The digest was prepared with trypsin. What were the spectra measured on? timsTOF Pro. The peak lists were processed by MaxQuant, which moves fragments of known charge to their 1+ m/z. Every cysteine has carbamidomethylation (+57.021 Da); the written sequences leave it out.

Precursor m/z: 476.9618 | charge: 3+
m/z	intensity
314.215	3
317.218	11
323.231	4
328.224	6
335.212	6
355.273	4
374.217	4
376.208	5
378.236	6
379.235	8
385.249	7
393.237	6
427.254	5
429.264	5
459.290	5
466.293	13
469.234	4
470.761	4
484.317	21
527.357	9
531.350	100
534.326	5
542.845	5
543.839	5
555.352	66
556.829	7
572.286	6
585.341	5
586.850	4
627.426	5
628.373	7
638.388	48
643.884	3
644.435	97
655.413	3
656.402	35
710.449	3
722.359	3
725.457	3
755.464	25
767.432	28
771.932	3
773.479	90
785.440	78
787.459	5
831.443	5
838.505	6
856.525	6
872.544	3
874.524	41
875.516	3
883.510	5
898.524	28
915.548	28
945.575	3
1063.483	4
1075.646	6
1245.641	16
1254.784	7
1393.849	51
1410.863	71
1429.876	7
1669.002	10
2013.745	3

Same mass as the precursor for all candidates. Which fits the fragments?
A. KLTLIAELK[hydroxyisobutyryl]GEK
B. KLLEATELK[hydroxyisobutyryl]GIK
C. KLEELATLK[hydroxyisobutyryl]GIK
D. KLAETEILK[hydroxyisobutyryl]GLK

B, sequence KLLEATELK[hydroxyisobutyryl]GIK. How many b and y ions match? 1 for A, 14 for B, 7 for C and 7 for D.

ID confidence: strong
Ions assigned: 531.350: y4, 644.435: y5, 773.479: y6, 785.440: b7, 555.352: b5, 638.388: b6-H2O, 874.524: y7, 656.402: b6, 767.432: b7-H2O, 898.524: b8, 755.464: y6-H2O, 484.317: b4, 317.218: y3, 527.357: a5, 556.829: b9^2, 378.236: y6-H2O^2, 328.224: internal LK[hydroxyisobutyryl], 856.525: y7-H2O, 585.341: b10^2, 427.254: internal LLEA, 355.273: b3, 945.575: y8